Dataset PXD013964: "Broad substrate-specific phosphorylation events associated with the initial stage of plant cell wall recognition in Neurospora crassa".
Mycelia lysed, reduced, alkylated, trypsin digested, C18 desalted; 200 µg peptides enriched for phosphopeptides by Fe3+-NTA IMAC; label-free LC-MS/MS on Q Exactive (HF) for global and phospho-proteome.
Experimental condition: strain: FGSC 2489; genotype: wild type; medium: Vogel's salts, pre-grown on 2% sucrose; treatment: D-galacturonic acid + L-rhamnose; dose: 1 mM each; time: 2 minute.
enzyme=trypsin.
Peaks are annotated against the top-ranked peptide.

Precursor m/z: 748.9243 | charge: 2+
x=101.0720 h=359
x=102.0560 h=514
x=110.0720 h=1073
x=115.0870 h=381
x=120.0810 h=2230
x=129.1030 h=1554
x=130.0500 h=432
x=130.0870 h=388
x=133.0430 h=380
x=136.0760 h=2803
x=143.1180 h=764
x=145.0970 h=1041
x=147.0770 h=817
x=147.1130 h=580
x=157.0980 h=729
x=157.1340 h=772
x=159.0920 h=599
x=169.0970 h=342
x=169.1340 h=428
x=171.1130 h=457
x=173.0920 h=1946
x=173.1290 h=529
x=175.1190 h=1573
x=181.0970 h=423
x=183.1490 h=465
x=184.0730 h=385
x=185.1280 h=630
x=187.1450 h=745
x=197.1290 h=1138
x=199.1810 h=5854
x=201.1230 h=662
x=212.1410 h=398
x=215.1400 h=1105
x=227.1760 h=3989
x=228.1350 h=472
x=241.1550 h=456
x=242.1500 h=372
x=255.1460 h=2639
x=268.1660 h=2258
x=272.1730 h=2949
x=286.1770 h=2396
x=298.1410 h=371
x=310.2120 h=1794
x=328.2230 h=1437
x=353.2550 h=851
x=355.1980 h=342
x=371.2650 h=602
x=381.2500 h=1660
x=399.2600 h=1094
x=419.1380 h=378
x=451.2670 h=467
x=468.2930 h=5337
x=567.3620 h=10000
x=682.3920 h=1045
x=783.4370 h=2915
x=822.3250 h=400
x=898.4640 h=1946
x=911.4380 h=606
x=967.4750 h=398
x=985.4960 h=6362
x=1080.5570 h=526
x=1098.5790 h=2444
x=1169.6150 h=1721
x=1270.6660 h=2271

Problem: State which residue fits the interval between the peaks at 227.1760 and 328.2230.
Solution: It works out to 101.0470, which fits threonine (T) (residue mass 101.0477).

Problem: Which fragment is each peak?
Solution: y1 = 175.1190 | y2 = 272.1730 | y4 = 468.2930 | y5 = 567.3620 | y6 = 682.3920 | y7 = 783.4370 | y8 = 898.4640 | y9 = 985.4960 | y10 = 1098.5790 | y11 = 1169.6150 | y12 = 1270.6660 | b2 = 227.1760 | b3 = 328.2230 | b4 = 399.2600 | y2-NH3 = 255.1460 | y4-NH3 = 451.2670 | b3-H2O = 310.2120 | b4-H2O = 381.2500 | a2 = 199.1810 | a4 = 371.2650 | int. TA-CO = 145.0970 | int. AL-CO = 157.1340 | int. VP-CO = 169.1340 | int. TA = 173.0920 | int. LS-CO = 173.1290 | int. AL = 185.1280 | int. LT-CO = 187.1450 | int. VP = 197.1290 | int. LS = 201.1230 | int. LT = 215.1400 | int. LTA-H2O = 268.1660 | int. LTA = 286.1770 | int. SDTD = 419.1380

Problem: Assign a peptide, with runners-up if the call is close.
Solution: ILTALSDTDVPVPR
Conf.: good, 90%
Alternative assignments: none close

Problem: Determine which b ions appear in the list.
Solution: b2, b3 and b4.